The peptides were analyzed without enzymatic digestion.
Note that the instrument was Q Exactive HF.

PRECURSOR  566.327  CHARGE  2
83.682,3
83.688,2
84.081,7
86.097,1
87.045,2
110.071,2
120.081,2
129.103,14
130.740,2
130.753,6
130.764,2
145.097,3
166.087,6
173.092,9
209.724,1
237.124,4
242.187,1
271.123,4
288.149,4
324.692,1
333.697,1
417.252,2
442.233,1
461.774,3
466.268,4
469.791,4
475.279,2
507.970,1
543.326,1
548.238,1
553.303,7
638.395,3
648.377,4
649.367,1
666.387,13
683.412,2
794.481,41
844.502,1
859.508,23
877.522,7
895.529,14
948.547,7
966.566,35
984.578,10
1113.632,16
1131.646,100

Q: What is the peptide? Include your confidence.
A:
#1 MRHKLKTAF | 0.99

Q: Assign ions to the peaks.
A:
166.087 → y1
237.124 → y2
466.268 → y4
844.502 → y7
288.149 → b2
553.303 → b4
666.387 → b5
333.697 → b5²⁺
794.481 → b6
895.529 → b7
966.566 → b8
271.123 → b2-NH3
648.377 → b5-H2O
324.692 → b5-H2O²⁺
877.522 → b7-H2O
475.279 → b8-NH3²⁺
638.395 → a5
1131.646 → precursor
145.097 → int. TA-CO
173.092 → int. TA
242.187 → int. KL
84.081 → imm K-NH3
86.097 → imm L/I
110.071 → imm H
120.081 → imm F

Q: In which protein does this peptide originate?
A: FACT complex subunit SPT16 (SUPT16H, Q9Y5B9), residues 772 to 780.

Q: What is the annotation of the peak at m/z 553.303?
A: Peak at m/z 553.303, assigned b4: the first 4 residues (MRHK), charge 1+.

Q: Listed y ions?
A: y1, y2, y4 and y7.